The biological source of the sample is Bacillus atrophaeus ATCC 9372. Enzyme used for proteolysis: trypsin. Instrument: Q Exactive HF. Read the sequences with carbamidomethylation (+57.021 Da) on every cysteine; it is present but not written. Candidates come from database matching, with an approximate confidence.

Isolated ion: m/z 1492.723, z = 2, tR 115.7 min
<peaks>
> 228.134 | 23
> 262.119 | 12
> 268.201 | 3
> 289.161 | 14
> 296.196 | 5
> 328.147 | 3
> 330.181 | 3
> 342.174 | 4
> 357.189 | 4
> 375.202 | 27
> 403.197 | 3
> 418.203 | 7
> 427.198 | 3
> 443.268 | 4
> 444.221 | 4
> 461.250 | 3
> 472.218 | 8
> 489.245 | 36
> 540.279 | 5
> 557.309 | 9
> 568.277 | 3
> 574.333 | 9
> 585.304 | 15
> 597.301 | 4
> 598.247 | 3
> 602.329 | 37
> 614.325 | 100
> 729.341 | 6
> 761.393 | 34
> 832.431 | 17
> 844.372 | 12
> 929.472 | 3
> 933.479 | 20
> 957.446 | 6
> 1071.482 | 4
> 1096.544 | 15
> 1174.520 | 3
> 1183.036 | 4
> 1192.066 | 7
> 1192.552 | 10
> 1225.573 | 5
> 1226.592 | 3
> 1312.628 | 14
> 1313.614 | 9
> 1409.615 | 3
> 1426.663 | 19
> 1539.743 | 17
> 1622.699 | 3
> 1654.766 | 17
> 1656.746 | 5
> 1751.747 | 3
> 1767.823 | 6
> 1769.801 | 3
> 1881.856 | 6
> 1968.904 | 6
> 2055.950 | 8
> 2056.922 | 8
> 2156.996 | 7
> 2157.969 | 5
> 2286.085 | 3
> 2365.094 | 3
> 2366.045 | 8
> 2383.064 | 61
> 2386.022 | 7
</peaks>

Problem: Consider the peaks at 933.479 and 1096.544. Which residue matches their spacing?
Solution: It works out to 163.065, which fits tyrosine (Y) (residue mass 163.063).

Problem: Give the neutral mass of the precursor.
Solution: By the relation M = (m/z − 1.00728) × 2, M is 2983.431 Da.

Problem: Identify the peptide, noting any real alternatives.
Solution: NLFNIPETSSNLDINSEYTAFPVENR 0.99

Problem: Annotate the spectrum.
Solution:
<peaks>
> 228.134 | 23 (b2)
> 262.119 | 12 (FN internal)
> 268.201 | 3 (?)
> 289.161 | 14 (y2)
> 296.196 | 5 (?)
> 328.147 | 3 (?)
> 330.181 | 3 (?)
> 342.174 | 4 (?)
> 357.189 | 4 (b3-H2O)
> 375.202 | 27 (b3)
> 403.197 | 3 (?)
> 418.203 | 7 (y3)
> 427.198 | 3 (?)
> 443.268 | 4 (?)
> 444.221 | 4 (?)
> 461.250 | 3 (a4)
> 472.218 | 8 (b4-NH3)
> 489.245 | 36 (b4)
> 540.279 | 5 (?)
> 557.309 | 9 (?)
> 568.277 | 3 (?)
> 574.333 | 9 (a5)
> 585.304 | 15 (b5-NH3)
> 597.301 | 4 (y5-NH3)
> 598.247 | 3 (?)
> 602.329 | 37 (b5)
> 614.325 | 100 (y5)
> 729.341 | 6 (?)
> 761.393 | 34 (y6)
> 832.431 | 17 (y7)
> 844.372 | 12 (?)
> 929.472 | 3 (b8)
> 933.479 | 20 (y8)
> 957.446 | 6 (?)
> 1071.482 | 4 (?)
> 1096.544 | 15 (y9)
> 1174.520 | 3 (?)
> 1183.036 | 4 (y21-H2O++)
> 1192.066 | 7 (y21++)
> 1192.552 | 10 (?)
> 1225.573 | 5 (y10)
> 1226.592 | 3 (?)
> 1312.628 | 14 (y11)
> 1313.614 | 9 (?)
> 1409.615 | 3 (y12-NH3)
> 1426.663 | 19 (y12)
> 1539.743 | 17 (y13)
> 1622.699 | 3 (?)
> 1654.766 | 17 (y14)
> 1656.746 | 5 (?)
> 1751.747 | 3 (?)
> 1767.823 | 6 (?)
> 1769.801 | 3 (?)
> 1881.856 | 6 (?)
> 1968.904 | 6 (y17)
> 2055.950 | 8 (y18)
> 2056.922 | 8 (?)
> 2156.996 | 7 (y19)
> 2157.969 | 5 (?)
> 2286.085 | 3 (?)
> 2365.094 | 3 (y21-H2O)
> 2366.045 | 8 (y21-NH3)
> 2383.064 | 61 (?)
> 2386.022 | 7 (?)
</peaks>

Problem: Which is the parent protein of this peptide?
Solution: Global transcriptional regulator CodY (codY, A0ABM5LW92), residues 78 to 103.

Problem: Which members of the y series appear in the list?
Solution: y2, y3, y5, y6, y7, y8, y9, y10, y11, y12, y13, y14, y17, y18, y19 and y21.

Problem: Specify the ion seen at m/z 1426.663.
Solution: m/z 1426.663 is y12: the last 12 residues (NSEYTAFPVENR), charge 1+.